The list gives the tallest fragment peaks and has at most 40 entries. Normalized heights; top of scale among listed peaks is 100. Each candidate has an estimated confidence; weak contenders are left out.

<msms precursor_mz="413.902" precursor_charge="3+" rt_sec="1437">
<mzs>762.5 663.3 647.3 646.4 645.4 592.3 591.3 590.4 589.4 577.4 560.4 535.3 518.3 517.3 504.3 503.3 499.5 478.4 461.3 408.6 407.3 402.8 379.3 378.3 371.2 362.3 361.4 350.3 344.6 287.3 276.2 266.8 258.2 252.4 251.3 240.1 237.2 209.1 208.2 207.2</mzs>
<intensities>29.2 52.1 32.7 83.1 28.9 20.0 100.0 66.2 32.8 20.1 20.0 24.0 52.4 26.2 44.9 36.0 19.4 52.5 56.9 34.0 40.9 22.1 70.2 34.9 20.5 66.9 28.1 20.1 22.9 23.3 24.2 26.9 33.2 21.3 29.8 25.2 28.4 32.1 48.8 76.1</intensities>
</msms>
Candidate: KLHVVQQMEK, probability 99%
Formula: C54H94N16O15S
Observed mass: 1238.684 Da
What each peak is: y2 (276.2); b3-18 (361.4); b3 (379.3); y3 (407.3); b4-17 (461.3); b4 (478.4); y4-18 (517.3); y4 (535.3); b5-17 (560.4); b5 (577.4); y5-18 (645.4); y5 (663.3); y6 (762.5)

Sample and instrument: Digest: trypsin. Acquisition: HCD on Orbitrap Fusion Lumos. Fragment m/z values are accurate only to about 0.5.